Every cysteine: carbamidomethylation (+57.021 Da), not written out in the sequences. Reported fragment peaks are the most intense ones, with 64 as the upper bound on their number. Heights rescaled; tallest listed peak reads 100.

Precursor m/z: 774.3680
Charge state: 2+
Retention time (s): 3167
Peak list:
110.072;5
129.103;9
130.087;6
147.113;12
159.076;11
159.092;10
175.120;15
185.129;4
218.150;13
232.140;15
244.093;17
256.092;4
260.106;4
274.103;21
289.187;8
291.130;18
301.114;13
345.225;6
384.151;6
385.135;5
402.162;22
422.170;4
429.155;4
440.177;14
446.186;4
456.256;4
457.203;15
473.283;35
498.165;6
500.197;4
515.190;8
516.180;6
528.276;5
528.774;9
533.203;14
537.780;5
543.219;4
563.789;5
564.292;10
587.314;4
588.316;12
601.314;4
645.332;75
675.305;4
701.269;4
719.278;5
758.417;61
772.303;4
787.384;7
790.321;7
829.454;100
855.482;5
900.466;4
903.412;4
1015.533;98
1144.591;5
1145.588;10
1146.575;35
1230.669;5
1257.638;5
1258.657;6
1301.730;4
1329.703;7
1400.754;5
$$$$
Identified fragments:
159.076 b2
159.092 immonium W
175.120 y1
185.129 int AL
232.140 y2
244.093 int DQ
256.092 b3-H2O
260.106 int QM
274.103 b3
301.114 int GDQ
345.225 y3
384.151 b4-H2O
385.135 b4-NH3
402.162 b4
446.186 int QMW
456.256 y4-NH3
473.283 y4
515.190 b5-H2O
516.180 b5-NH3
533.203 b5
588.316 y5
645.332 y6
701.269 b6-H2O
719.278 b6
758.417 y7
772.303 b7-H2O
790.321 b7
829.454 y8
903.412 b8
1015.533 y9
1146.575 y10
Ranking:
1. TGDQMWALGDQLGR, 0.99
Theoretical neutral mass: 1546.7198 Da; Share of listed intensity explained: 73%; Cleavages seen: 12 of 13; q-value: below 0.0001; Source protein: Pyruvate dehydrogenase E1 component (aceE, Q0RFQ0); Residues: 629-642; Order not fixed by the main ion series: T1-G2

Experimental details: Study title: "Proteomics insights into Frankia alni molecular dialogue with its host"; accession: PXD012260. The sample was obtained from Frankia alni ACN14a. Proteomic profiling of the nitrogen-fixing actinobacterium Frankia alni ACN14a to define proteins involved in its molecular dialogue with its actinorhizal plant host. Recorded for this sample: strain: ACN14a. Cleaved with trypsin. The measurements were made on Q Exactive.